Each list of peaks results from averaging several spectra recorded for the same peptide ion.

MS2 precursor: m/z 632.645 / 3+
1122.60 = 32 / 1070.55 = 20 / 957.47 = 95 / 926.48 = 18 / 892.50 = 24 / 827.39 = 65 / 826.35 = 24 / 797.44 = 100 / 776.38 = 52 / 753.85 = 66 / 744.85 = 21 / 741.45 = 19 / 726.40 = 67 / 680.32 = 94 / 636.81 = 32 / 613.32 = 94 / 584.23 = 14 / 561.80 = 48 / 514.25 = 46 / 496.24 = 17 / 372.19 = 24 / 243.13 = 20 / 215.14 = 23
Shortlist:
1. ELFFSSDLC(+57.02)AIVEHTK | 0.99
Modified residues: carbamidomethylation on C9 | Calculated monoisotopic mass: 1894.9135 Da | Share of listed intensity explained: 80% | Cleavages seen: 10 of 15 | Order taken from the database: E1-L2, S6-D7, E13-K16
Fragment assignments: 215.14 [a2], 243.13 [b2], 372.19 [b3-H2O], 496.24 [y4-H2O], 514.25 [y4], 613.32 [y5], 636.81 [y11++], 680.32 [y12++], 726.40 [y6], 744.85 [y13-H2O++], 753.85 [y13++], 797.44 [y7], 826.35 [b7], 827.39 [y14++], 957.47 [y8], 1070.55 [y9]

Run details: Organism(s): Zea mays. The technique used to fragment the peptides was CID.